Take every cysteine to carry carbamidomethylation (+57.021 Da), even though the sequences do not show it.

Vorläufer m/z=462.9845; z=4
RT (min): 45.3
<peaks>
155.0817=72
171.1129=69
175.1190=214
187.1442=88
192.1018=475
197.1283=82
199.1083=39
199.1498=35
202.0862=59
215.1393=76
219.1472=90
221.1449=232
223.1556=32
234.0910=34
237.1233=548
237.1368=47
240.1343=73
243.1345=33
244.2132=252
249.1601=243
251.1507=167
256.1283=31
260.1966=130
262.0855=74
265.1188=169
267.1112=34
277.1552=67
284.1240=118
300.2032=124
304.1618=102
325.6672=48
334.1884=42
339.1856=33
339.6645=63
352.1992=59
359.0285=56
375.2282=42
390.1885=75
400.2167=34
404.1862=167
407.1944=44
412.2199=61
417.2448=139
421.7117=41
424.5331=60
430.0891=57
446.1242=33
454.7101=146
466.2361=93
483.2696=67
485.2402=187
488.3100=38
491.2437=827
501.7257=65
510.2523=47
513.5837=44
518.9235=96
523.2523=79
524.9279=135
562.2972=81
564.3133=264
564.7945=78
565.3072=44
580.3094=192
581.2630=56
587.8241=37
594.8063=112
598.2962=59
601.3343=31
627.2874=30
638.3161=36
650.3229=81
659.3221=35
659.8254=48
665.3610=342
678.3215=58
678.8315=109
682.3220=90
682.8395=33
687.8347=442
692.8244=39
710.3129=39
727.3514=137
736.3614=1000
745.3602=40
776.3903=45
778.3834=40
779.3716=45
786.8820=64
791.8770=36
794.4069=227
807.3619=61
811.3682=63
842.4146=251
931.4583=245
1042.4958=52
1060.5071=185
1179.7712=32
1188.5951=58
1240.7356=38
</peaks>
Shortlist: {"IYTPGEKEHETFLER": 0.99}
Modifications: none
Formula: C83H125N21O27
Mass error: +1.9 ppm
Matched intensity: 57%
Cleavages seen: 13 of 14
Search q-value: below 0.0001
Source protein: Malate dehydrogenase, putative (EHI_092450, C4LV07)
Location: 324-338
Order not fixed by the main ion series: I1-Y2
Matched peaks: 155.0817 int PG, 171.1129 int TP-CO, 175.1190 y1, 199.1083 int TP, 215.1393 int LE-CO, 237.1233 int YT-CO, 243.1345 int LE, 249.1601 a2, 256.1283 int TPG, 265.1188 int YT, 277.1552 b2, 284.1240 int PGE, 304.1618 y2, 400.2167 y3-NH3, 412.2199 int PGEK, 417.2448 y3, 466.2361 y7²⁺, 491.2437 y12³⁺, 524.9279 y13³⁺, 564.3133 y4, 594.8063 y9²⁺, 650.3229 y10-H2O²⁺, 659.3221 y10²⁺, 659.8254 y10²⁺ isotope, 665.3610 y5, 678.3215 int PGEKEH, 678.8315 y11-H2O²⁺, 687.8347 y11²⁺, 727.3514 y12-H2O²⁺, 736.3614 y12²⁺, 776.3903 y6-H2O, 778.3834 y13-NH3²⁺, 786.8820 y13²⁺, 794.4069 y6, 931.4583 y7, 1042.4958 y8-H2O, 1060.5071 y8, 1188.5951 y9

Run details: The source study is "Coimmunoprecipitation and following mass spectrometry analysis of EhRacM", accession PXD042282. Derived from Entamoeba histolytica HM-1:IMSS. Enzyme used for proteolysis: trypsin. Instrument for these spectra: Orbitrap Fusion Lumos.